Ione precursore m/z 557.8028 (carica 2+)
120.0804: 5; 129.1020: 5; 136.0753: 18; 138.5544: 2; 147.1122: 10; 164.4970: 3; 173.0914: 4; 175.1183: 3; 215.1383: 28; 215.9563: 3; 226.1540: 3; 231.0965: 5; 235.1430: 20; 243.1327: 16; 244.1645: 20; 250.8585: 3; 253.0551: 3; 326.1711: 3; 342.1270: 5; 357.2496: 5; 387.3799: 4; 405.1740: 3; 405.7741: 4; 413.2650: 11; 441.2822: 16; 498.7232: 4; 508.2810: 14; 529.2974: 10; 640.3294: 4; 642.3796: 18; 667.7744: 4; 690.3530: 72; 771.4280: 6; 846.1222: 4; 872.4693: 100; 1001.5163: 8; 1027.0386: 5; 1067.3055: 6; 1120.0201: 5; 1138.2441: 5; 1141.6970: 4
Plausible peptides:
1. LETELGDLPK: 0.99
Mods: none
Formula: C49H83N11O18
Error: -0.6 ppm
Backbone bonds with an ion: 8 of 9
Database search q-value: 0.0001
Neutral mass: 1113.591 Da
Peaks accounted for:
y1-H2O 129.1020
y1 147.1122
a2 215.1383
y2-H2O 226.1540
ET internal 231.0965
b2 243.1327
y2 244.1645
b3-H2O 326.1711
y3 357.2496
y5 529.2974
y6 642.3796
y7 771.4280
y8 872.4693
y9 1001.5163

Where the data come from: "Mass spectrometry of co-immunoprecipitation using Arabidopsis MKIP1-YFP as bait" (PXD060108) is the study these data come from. The sample analysed here came from Arabidopsis thaliana. Digestion: trypsin. Tandem mass spectra were obtained on Q Exactive. Fragment m/z values are singly charged equivalents where a charge could be assigned, and as recorded otherwise.